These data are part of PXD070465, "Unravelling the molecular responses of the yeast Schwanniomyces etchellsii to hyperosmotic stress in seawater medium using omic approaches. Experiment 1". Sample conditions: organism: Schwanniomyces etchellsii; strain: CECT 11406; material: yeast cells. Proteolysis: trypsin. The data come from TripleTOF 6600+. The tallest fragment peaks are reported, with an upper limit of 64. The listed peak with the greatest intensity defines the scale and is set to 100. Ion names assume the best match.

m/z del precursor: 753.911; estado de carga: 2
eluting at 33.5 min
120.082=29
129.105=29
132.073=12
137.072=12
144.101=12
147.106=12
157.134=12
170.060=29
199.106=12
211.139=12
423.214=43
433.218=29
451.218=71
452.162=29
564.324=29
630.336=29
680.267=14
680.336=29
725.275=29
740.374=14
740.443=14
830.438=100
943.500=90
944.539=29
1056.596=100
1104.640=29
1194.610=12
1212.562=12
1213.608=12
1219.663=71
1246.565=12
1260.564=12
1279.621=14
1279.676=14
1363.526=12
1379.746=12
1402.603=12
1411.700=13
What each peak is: 451.218 [b4], 830.438 [y7], 1056.596 [y9], 1219.663 [y10]
Matches:
1. SSLYIIAENLVER (confidence 90%)
Cleavages seen: 3 of 12; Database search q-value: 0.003; Precursor neutral mass: 1505.807 Da